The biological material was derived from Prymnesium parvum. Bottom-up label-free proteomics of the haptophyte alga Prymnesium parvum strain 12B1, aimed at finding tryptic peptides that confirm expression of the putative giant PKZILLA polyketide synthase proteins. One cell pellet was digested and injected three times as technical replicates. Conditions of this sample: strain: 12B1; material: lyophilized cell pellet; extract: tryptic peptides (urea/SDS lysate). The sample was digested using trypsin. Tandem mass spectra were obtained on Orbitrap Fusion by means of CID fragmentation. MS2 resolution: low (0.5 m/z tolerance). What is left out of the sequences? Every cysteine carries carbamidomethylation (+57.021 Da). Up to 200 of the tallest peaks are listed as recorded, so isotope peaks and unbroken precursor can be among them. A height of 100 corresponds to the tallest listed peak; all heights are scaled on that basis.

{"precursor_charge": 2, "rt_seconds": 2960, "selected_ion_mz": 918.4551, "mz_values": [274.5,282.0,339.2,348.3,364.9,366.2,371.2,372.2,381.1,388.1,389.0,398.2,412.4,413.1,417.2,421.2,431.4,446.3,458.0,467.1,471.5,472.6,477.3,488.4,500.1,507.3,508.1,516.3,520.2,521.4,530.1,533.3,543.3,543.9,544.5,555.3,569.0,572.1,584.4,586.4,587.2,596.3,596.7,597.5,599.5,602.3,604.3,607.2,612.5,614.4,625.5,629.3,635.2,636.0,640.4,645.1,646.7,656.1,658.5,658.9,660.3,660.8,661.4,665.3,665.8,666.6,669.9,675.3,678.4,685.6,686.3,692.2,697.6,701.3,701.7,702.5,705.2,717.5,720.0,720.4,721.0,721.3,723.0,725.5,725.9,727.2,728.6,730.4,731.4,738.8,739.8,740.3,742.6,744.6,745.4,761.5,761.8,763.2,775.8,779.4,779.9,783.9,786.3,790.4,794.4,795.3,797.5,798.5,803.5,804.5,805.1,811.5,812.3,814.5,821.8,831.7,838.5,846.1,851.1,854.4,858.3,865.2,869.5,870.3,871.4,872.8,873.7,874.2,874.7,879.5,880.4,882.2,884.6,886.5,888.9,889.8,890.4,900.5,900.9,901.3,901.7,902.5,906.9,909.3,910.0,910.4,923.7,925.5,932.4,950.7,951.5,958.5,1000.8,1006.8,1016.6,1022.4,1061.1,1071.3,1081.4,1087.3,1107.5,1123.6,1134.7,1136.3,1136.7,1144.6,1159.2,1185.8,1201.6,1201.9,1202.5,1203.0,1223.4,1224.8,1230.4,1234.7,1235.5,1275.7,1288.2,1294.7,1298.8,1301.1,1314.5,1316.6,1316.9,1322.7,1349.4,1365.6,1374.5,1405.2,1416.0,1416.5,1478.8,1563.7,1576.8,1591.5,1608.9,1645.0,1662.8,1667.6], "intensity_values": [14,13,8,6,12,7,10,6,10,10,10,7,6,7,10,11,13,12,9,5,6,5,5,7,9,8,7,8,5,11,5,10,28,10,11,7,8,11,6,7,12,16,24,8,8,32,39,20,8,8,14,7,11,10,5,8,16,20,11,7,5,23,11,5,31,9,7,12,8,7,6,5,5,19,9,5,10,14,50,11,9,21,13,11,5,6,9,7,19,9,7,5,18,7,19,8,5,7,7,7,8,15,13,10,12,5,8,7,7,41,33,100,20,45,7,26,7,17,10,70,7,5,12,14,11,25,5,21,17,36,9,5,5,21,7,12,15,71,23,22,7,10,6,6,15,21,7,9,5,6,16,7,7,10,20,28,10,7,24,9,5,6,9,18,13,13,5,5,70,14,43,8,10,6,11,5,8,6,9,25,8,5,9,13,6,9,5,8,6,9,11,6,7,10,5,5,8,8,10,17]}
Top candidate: VEYDKGQSDIVNGGNIK - confident, 99%
Modified residues: none; Monoisotopic mass: 1834.9061 Da; Matched intensity: 16%; Bonds covered: 11 of 16; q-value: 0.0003; Order not fixed by the main ion series: V1-E2, Y3-D4, S8-D9, G14-N15, I16-K17
Annotation:
y4: 431.4
y5: 488.4
b4: 507.3
y6-18: 584.4
y6: 602.3
a5: 607.2
b5: 635.2
y13(2+) or b12-18(2+): 665.8
b6-17: 675.3
b6: 692.2
y7: 701.3
y8-17: 797.5
b7-17: 803.5
y15(2+): 804.5
y8: 814.5
b8-17: 890.4
y10: 1016.6
b9: 1022.4
y11: 1144.6
y12: 1201.6
b11: 1234.7
b15: 1576.8